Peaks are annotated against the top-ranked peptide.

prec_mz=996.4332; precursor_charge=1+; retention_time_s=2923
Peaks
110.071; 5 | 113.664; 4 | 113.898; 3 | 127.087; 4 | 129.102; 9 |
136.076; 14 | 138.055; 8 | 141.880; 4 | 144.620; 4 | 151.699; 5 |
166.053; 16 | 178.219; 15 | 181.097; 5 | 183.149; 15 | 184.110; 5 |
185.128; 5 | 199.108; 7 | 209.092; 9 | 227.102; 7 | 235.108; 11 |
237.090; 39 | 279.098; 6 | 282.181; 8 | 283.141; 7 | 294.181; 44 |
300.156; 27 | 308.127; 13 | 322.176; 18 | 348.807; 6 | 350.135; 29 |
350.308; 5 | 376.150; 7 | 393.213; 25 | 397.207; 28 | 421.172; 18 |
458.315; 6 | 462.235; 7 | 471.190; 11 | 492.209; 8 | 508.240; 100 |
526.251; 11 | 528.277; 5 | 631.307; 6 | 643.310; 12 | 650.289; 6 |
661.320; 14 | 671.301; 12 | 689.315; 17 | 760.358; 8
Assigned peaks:
ion	m/z
y1 +M(ox)	166.053
y2 +A	237.090
y3 +A	308.127
y4 +Y	471.190
b2 +EP	227.102
b5 +IAD	526.251
b6 +Y	689.315
b7 +A	760.358
b4-H2O	393.213
b5-H2O	508.240
b6-H2O	671.301
a2	199.108
a6	661.320
int IA	185.128
int YA	235.108
int DY	279.098
int PIA	282.181
int IAD	300.156
int ADY	350.135
int PIAD	397.207
int ADYA	421.172
int PIADYA	631.307
imm. Y	136.076
Proposed peptide: EPIADYAAM(ox) - high
Mass error: -1.1 ppm
Explained intensity: 66%
Backbone bonds with an ion: 5 of 8
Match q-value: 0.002
Source protein: Ubiquitin carboxyl-terminal hydrolase 48 (USP48, Q86UV5)
Position in protein: 1006-1014
Species: Homo sapiens
Observed mass: 995.426 Da

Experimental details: Sample source (organism): Homo sapiens. Conditions of this sample: extract: HLA-I bound peptides (immunoprecipitation). The peptides went into the measurement without being digested by a protease. Spectra from Orbitrap Fusion Lumos, fragmentation method HCD.